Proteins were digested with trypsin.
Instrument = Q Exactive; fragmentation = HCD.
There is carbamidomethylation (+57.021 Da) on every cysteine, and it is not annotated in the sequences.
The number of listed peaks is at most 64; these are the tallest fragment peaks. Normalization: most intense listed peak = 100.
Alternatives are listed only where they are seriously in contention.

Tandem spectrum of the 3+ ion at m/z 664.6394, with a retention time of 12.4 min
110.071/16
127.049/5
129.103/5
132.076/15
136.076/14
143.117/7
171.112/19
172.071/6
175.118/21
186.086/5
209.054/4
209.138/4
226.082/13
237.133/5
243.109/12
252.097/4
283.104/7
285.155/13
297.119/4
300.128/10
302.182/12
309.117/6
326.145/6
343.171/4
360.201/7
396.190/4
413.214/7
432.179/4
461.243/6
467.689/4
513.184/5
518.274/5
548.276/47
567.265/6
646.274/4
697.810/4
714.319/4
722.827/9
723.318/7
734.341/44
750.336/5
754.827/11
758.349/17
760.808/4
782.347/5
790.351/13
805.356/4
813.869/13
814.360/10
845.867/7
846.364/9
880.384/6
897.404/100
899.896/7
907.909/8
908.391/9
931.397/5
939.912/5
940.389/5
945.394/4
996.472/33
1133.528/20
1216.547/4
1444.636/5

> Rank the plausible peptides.
LGNQANNM[+15.9949]HVYADSTGQR
Confidence in the match: 99%
Alternative assignments: none close

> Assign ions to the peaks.
175.12 [y1], 360.20 [y3], 461.24 [y4], 548.28 [y5], 734.34 [y7], 897.40 [y8], 996.47 [y9], 1133.53 [y10], 567.27 [y10^2], 697.81 [y12^2], 754.83 [y13^2], 790.35 [y14^2], 939.91 [y17^2], 171.11 [b2], 285.16 [b3], 413.21 [b4], 1444.64 [b13], 722.83 [b13^2], 343.17 [y3-NH3], 646.27 [y6-NH3], 880.38 [y8-NH3], 758.35 [y14-CH4SO^2], 845.87 [y15-NH3^2], 907.91 [y17-CH4SO^2], 931.40 [y17-NH3^2], 396.19 [b4-NH3], 143.12 [a2], 172.07 [int GN], 186.09 [int AN], 209.14 [int HV-CO], 237.13 [int HV], 243.11 [int NQ], 300.13 [int GNQ], 513.18 [int NNM[+15.9949]H], 110.07 [Imm-H], 136.08 [Imm-Y], 846.36 [y15-NH3^2 iso1]

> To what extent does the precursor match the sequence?
Calculation gives m/z 664.6378, hence an error of +2.4 ppm.

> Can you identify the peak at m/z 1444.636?
That's b13 at m/z 1444.636, in other words the first 13 residues (LGNQANNMHVYAD), charge 1+.

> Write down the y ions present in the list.
y1, y3, y4, y5, y7, y8, y9, y10, y12, y13, y14 and y17.